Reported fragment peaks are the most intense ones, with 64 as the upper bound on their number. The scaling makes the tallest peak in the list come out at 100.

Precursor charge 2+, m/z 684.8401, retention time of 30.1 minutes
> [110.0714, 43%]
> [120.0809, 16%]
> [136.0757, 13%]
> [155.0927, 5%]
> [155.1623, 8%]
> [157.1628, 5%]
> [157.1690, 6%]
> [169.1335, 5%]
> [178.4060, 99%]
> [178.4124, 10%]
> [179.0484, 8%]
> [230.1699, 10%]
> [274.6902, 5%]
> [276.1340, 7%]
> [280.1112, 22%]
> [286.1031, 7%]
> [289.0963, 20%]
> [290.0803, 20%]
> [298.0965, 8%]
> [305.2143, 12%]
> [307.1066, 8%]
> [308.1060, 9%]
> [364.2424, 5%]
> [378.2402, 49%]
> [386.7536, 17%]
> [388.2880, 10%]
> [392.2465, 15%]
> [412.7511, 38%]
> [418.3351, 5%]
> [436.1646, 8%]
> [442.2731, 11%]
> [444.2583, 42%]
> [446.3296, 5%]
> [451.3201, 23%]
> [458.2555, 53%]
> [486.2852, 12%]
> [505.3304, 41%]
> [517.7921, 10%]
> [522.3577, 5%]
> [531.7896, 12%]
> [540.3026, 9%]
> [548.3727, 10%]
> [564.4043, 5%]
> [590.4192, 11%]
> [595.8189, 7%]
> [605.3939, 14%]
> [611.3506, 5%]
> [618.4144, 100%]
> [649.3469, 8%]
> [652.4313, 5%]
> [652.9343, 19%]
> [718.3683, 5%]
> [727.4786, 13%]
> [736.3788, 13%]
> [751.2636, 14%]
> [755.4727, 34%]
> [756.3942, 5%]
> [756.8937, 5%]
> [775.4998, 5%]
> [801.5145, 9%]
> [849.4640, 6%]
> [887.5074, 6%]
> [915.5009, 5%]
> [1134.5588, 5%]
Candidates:
1. [+304.2071]-SLLHC[+57.0215]FQC[+57.0215] - high, 99%
Mods: a TMTpro tag on the N-terminus, carbamidomethylation on C5 and carbamidomethylation on C8
Elemental formula: C53[13C]7H94N14[15N]2O16S2
Calculated monoisotopic mass: 1367.6651 Da
Mass error: +0.4 ppm
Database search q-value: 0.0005
Protein match: Long-chain fatty acid transport protein 2 (SLC27A2, O14975)
Position in protein: 142-149
Species: Homo sapiens
Neutral mass: 1367.666 Da
Cleavage: one end was not made by the enzyme
Stretches of unproven order: none
What each peak is: 618.4144 -> b3; 458.2555 -> b5²⁺; 378.2402 -> b4²⁺; 110.0714 -> immonium H; 505.3304 -> b2; 755.4727 -> b4; 280.1112 -> internal C[+57.0215]F-CO; 289.0963 -> y2-H2O; 290.0803 -> y2-NH3; 120.0809 -> immonium F; 392.2465 -> b1; 751.2636 -> y5; 727.4786 -> a4; 305.2143 -> tag ion; 531.7896 -> b6²⁺; 590.4192 -> a3; 308.1060 -> internal C[+57.0215]F; 307.1066 -> y2; 436.1646 -> y3-H2O; 179.0484 -> y1; 298.0965 -> internal HC[+57.0215]; 595.8189 -> b7²⁺; 276.1340 -> internal FQ; 887.5074 -> a5; 915.5009 -> b5

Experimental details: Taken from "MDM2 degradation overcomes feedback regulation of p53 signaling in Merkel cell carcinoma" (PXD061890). This one is from Homo sapiens. The protease used was trypsin. Data were collected with HCD fragmentation on Orbitrap Fusion Lumos.